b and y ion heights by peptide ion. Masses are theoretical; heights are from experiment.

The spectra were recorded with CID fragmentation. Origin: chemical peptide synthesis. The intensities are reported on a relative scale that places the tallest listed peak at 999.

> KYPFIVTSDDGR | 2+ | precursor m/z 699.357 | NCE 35
232.14	114	y2
292.17	114	b2
347.17	71	y3
375.17	13	y7++
389.22	7	b3
425.25	7	b7++
462.19	27	y4
505.25	20	y9++
526.28	9	b9++
536.29	28	b4
549.23	91	y5
553.78	203	y10++
612.30	18	b11++
635.31	690	y11++
649.37	76	b5
650.27	273	y6
748.44	54	b6
749.34	354	y7
849.49	19	b7
862.43	184	y8
936.52	10	b8
1009.49	78	y9
1051.55	72	b9
1106.55	999	y10
1166.57	170	b10
1223.59	16	b11
1269.61	102	y11

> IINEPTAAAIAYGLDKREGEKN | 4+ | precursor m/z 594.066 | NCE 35
227.18	159	b2
261.16	1	y2
287.49	2	y7+++
325.83	2	y8+++
341.22	41	b3
363.53	2	y9+++
366.69	4	y6++
382.54	1	y10+++
390.20	1	y3
430.73	225	y7++
436.89	5	y11+++
447.22	7	y4
460.57	9	y12+++
470.26	75	b4
488.25	12	y8++
498.26	21	y13+++
521.94	30	y14+++
544.79	5	y9++
545.62	19	y15+++
567.31	12	b5
569.30	13	y16+++
573.30	20	y10++
576.26	30	y5
602.98	10	y17+++
654.83	46	y11++
662.02	6	b19+++
668.36	8	b6
678.35	81	y19+++
690.35	83	y12++
705.04	183	b20+++
732.36	21	y6
739.40	17	b7
746.89	74	y13++
754.06	227	y21+++
782.41	153	y14++
810.44	18	b8
817.93	67	y15++
821.45	1	b16++
853.45	48	y16++
860.46	11	y7
881.47	24	b9
903.97	50	y17++
952.50	999	y18++
964.02	1	b18++
975.49	2	y8
992.53	1	b19++
994.56	11	b10
1017.02	39	y19++
1065.59	9	b11
1074.04	4	y20++
1088.57	1	y9
1228.66	1	b12
1285.68	1	b13

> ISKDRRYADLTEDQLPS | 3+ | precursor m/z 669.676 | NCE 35
203.10	36	y2
316.19	4	y3
329.22	1	b3
378.73	1	b6++
444.25	4	y4
460.26	1	b7++
553.29	8	b9++
559.27	3	y5
600.35	1	b5
609.83	1	b10++
660.36	1	b11++
688.31	1	y6
724.88	6	b12++
756.45	1	b6
782.39	31	y13++
839.91	1	y14++
846.42	79	b14++
902.96	999	b15++
903.95	329	y15++
947.47	1	y16++
951.49	1	b16++
1088.51	1	y10
1105.57	2	b9
1251.57	1	y11

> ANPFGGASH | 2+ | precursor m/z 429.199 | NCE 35
156.08	514	y1
186.09	179	b2
243.11	91	y2
283.14	12	b3
288.13	30	y6++
314.15	66	y3
336.66	999	y7++
371.17	92	y4
393.68	127	y8++
487.23	38	b5
575.26	385	y6
615.29	30	b7
672.31	516	y7
702.32	129	b8

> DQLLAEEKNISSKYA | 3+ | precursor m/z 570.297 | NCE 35
191.11	1	y3++
244.09	174	b2
253.12	11	y2
278.14	4	y5++
334.68	15	y6++
357.18	122	b3
381.21	8	y3
391.71	14	y7++
455.75	25	y8++
464.24	19	b8++
468.25	52	y4
470.26	76	b4
520.27	37	y9++
521.26	118	b9++
541.30	60	b5
555.28	539	y5
577.81	34	b10++
584.80	75	y10++
620.31	254	y11++
621.32	260	b11++
668.36	109	y6
670.34	26	b6
676.86	538	y12++
728.89	13	b13++
733.40	999	y13++
782.40	46	y7
797.43	9	y14++
799.38	23	b7
810.42	48	b14++
910.50	9	y8
927.48	27	b8
1039.54	1	y9
1041.52	83	b9
1154.61	2	b10
1241.64	1	b11
1328.67	1	b12

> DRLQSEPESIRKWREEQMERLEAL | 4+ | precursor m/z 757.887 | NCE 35
257.14	10	b4++
272.14	52	b2
300.66	19	b5++
301.19	9	y5++
332.18	8	y3
365.18	11	b6++
385.22	35	b3
431.23	8	y7++
445.27	15	y4
468.57	24	y11+++
478.23	19	b8++
495.26	21	y8++
513.28	120	b4
530.60	26	y12+++
542.62	48	b13+++
573.29	50	y13+++
578.29	39	b10++
594.65	174	b14+++
600.31	232	b5
601.37	318	y5
624.30	66	y10++
625.33	130	y14+++
637.67	92	b15+++
656.34	235	b11++
680.68	639	b16+++
702.35	281	y11++
720.38	426	b12++
735.05	70	y17+++
767.05	52	b18+++
795.39	134	y12++
810.06	340	b19+++
810.41	340	y19+++
813.42	58	b13++
826.41	38	b7
839.42	616	y20+++
859.44	523	y13++
861.45	233	y7
891.47	51	b14++
899.79	160	b21+++
919.80	813	y22+++
937.49	999	y14++
942.80	44	b22+++
955.45	881	b8
966.48	76	b23+++
971.84	131	y23+++
989.51	344	y8
994.03	17	y15++
1020.52	108	b16++
1037.55	80	y16++
1042.48	88	b9
1084.55	66	b17++
1118.55	104	y9
1150.07	23	b18++
1150.59	40	y18++
1155.56	28	b10
1214.59	14	b19++
1215.12	18	y19++
1247.59	79	y10
1258.63	19	y20++
1292.64	2	b20++
1311.67	6	b11
1413.70	1	b22++
1439.76	1	b12
1449.22	1	b23++
1457.25	3	y23++
1589.77	2	y12

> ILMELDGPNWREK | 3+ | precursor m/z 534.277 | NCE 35
227.18	86	b2
276.16	2	y2
309.67	1	y4++
358.22	8	b3
415.22	2	y6++
432.26	3	y3
443.73	61	y7++
487.26	8	b4
501.24	22	y8++
557.79	31	y9++
600.34	6	b5
618.34	10	y4
622.31	58	y10++
663.34	3	b11++
687.83	999	y11++
715.37	16	b6
727.86	4	b12++
744.37	112	y12++
772.39	3	b7
829.43	1	y6
869.44	1	b8
886.45	10	y7
983.49	1	b9
1114.56	1	y9
1169.57	1	b10
1325.67	1	b11

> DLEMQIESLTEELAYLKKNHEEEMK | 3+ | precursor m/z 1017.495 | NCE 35
333.14	1	y5++
358.16	64	b3
407.20	4	y3
489.20	41	b4
522.74	9	y8++
536.24	10	y4
586.79	5	y9++
617.26	48	b5
643.33	12	y10++
665.28	7	y5
724.86	12	y11++
730.34	74	b6
760.38	23	y12++
802.34	13	y6
816.92	15	y13++
859.39	31	b7
881.45	39	y14++
916.38	25	y7
945.97	33	y15++
946.42	53	b8
996.49	188	y16++
1044.48	29	y8
1053.03	136	y17++
1059.50	13	b9
1068.05	2	b18++
1096.55	441	y18++
1161.07	999	y19++
1172.57	12	y9
1193.60	7	b20++
1217.61	818	y20++
1258.12	14	b21++
1281.64	480	y21++
1285.66	8	y10
1289.59	2	b11
1322.64	6	b22++
1347.16	414	y22++
1387.17	35	b23++
1411.68	147	y23++
1418.64	3	b12
1448.72	5	y11
1452.69	11	b24++
1468.22	1	y24++
1519.76	4	y12
1531.72	4	b13
1602.76	2	b14
1632.84	3	y13
1761.88	1	y14
1765.82	1	b15
1878.90	1	b16
1890.93	1	y15
1991.97	1	y16

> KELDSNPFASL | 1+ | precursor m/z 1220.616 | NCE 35
371.23	13	b3
437.24	8	y4
486.26	98	b4
534.29	217	y5
573.29	84	b5
648.34	44	y6
687.33	331	b6
735.37	45	y7
784.38	52	b7
850.39	13	y8
931.45	269	b8
963.48	56	y9
1002.49	999	b9
1089.52	621	b10
1092.52	28	y10

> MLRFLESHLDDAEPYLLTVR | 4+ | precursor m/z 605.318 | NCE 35
175.12	6	y1
188.12	1	y3++
201.12	2	b3++
244.66	12	y4++
245.13	6	b2
274.19	25	y2
301.21	51	y5++
331.20	4	b5++
338.84	1	b8+++
375.24	204	y3
376.54	40	b9+++
382.74	3	y6++
401.23	1	b3
431.26	587	y7++
439.23	1	b7++
453.22	4	b11+++
476.90	15	b12+++
488.32	361	y4
495.78	5	y8++
519.92	22	b13+++
531.30	2	y9++
543.61	2	y14+++
548.30	2	b4
552.27	40	b14+++
564.31	3	b9++
586.63	35	y15+++
601.40	54	y5
606.62	1	b15+++
621.82	5	b10++
624.32	1	y16+++
646.33	4	y11++
661.39	1	b5
673.35	3	y17+++
679.33	21	b11++
682.01	104	b17+++
714.85	136	b12++
715.69	93	b18+++
725.38	8	y18+++
748.72	5	b19+++
763.07	3	y19+++
764.47	36	y6
771.40	5	y13++
779.37	999	b13++
790.43	5	b6
827.90	79	b14++
861.52	67	y7
877.46	1	b7
879.44	1	y15++
909.43	527	b15++
935.98	1	y16++
965.97	185	b16++
990.56	1	y8
1009.52	1	y17++
1014.52	1	b8
1061.60	1	y9
1122.57	1	b19++
1176.63	1	y10
1242.63	1	b10
1357.66	1	b11
1428.69	1	b12
1557.74	1	b13

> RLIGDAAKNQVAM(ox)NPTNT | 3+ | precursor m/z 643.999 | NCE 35
234.11	38	y2
270.19	9	b2
278.17	1	b5++
335.16	10	y3
349.20	4	b7++
383.28	36	b3
413.25	42	b8++
432.21	161	y4
440.30	5	b4
470.27	51	b9++
534.30	195	b10++
546.25	123	y5
555.32	134	b5
583.84	999	b11++
617.30	395	y11++
619.35	185	b12++
652.82	8	y12++
688.34	10	y13++
692.87	407	b13++
693.29	399	y6
697.40	149	b7
749.89	732	b14++
764.32	196	y7
774.36	2	y15++
798.42	58	b15++
825.49	55	b8
830.90	5	y16++
848.94	842	b16++
863.39	41	y8
887.44	1	y17++
905.97	470	b17++
939.54	4	b9
991.45	4	y9
1067.60	2	b10
1105.49	21	y10
1166.66	2	b11
1233.59	1	y11
1237.70	1	b12
1304.63	1	y12
1384.74	1	b13
1498.78	1	b14

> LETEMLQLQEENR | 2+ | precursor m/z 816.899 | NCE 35
243.13	24	b2
289.16	124	y2
344.18	53	b3
418.20	214	y3
473.22	86	b4
515.27	10	y8++
547.25	776	y4
580.79	53	y9++
604.26	198	b5
645.31	21	y10++
675.31	880	y5
695.84	318	y11++
717.35	388	b6
760.36	44	y12++
788.39	986	y6
845.41	346	b7
916.45	999	y7
958.49	491	b8
1029.53	628	y8
1086.55	415	b9
1160.57	303	y9
1215.59	169	b10
1289.62	102	y10
1344.64	139	b11
1390.66	116	y11
1458.68	77	b12
1519.71	1	y12